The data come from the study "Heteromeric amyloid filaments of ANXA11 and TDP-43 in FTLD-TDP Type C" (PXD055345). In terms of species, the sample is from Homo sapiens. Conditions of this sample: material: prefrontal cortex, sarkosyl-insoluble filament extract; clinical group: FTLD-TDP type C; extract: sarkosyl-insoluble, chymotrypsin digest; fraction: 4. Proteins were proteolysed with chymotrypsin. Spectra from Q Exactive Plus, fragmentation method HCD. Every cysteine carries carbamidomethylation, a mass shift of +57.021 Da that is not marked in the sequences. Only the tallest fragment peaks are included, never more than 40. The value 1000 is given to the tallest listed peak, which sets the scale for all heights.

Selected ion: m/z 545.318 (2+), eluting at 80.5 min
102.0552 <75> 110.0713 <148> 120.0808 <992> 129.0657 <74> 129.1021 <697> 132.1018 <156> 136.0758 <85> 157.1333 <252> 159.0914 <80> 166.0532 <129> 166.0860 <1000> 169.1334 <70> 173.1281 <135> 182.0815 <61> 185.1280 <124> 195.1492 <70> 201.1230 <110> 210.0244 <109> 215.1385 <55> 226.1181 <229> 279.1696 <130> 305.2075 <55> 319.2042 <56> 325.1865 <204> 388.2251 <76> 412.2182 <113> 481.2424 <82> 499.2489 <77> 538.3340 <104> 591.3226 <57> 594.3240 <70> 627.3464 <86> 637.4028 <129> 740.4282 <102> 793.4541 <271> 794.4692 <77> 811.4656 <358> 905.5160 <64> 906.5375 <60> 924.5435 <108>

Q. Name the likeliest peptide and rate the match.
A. ALKPQVSSIF (confidence 99%)

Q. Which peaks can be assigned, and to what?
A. 120.0808 [imm(F)]; 157.1333 [a2]; 166.0860 [y1]; 173.1281 [int. SI-CO]; 185.1280 [b2]; 201.1230 [int. SI]; 226.1181 [int. PQ]; 279.1696 [y2]; 319.2042 [b6^2]; 325.1865 [int. PQV]; 412.2182 [int. PQVS]; 499.2489 [int. PQVSS]; 538.3340 [b5]; 637.4028 [b6]; 793.4541 [b8-H2O]; 811.4656 [b8]; 905.5160 [y8]; 906.5375 [b9-H2O]; 924.5435 [b9]

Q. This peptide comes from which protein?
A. Alkyldihydroxyacetonephosphate synthase, peroxisomal (AGPS, O00116), residues 431 to 440.

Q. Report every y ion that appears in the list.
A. y1, y2 and y8.

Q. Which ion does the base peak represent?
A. Peak m/z 166.0860 -> y1: the last residue (F), charge 1+.

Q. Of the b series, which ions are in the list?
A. b2, b5, b6, b8 and b9.